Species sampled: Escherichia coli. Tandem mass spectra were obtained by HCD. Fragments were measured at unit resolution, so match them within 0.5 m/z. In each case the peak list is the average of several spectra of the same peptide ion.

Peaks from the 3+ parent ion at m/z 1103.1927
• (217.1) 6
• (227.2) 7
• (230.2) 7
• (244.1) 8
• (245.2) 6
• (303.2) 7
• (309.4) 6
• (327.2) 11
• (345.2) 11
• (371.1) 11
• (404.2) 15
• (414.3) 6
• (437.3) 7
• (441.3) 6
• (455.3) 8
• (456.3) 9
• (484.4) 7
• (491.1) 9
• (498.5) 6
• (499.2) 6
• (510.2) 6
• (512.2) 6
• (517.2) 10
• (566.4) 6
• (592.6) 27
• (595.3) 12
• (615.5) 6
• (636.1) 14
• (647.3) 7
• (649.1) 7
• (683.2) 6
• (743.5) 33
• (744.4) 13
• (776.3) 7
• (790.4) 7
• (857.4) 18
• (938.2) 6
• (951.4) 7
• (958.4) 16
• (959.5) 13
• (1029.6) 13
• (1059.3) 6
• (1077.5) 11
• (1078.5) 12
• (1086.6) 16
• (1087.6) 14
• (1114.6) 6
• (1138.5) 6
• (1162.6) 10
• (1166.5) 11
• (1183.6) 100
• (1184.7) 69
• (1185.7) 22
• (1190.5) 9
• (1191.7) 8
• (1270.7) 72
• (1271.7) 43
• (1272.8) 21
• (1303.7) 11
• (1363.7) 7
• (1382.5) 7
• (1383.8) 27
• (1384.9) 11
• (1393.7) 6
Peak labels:
* 303.2 = y2 +QR
* 404.2 = y3 +T
* 517.2 = y4 +L
* 743.5 = y6 +PE
* 857.4 = y7 +N
* 958.4 = y8 +T
* 1029.6 = y9 +A
* 1086.6 = y10 +G
* 1183.6 = y11 +P
* 592.6 = y11 2+
* 1270.7 = y12 +S
* 636.1 = y12 2+
* 1383.8 = y13 +I
* 491.1 = b5
* 244.1 = b3-H2O
* 345.2 = b4-H2O
* 1363.7 = b13-H2O
* 1077.5 = y20-NH3 2+ or y20-H2O 2+
* 1166.5 = b23-H2O 2+ or y11-NH3
* 744.4 = y6 iso1
* 1184.7 = y11 iso1
* 1271.7 = y12 iso1
* 1384.9 = y13 iso1
Assignment: SSSTQPASDIYEDEGILMISPGATNPELTQR, fairly high
Mods: none
Monoisotopic mass: 3306.5562 Da
Intensity explained: 62%
Bonds covered: 12 of 30
Protein: Leucine-specific-binding protein (livK, P04816)
Position in protein: 102-132
Residues whose order the peaks leave open: S1-Q5, P6-M18, P26-E27, Q30-R31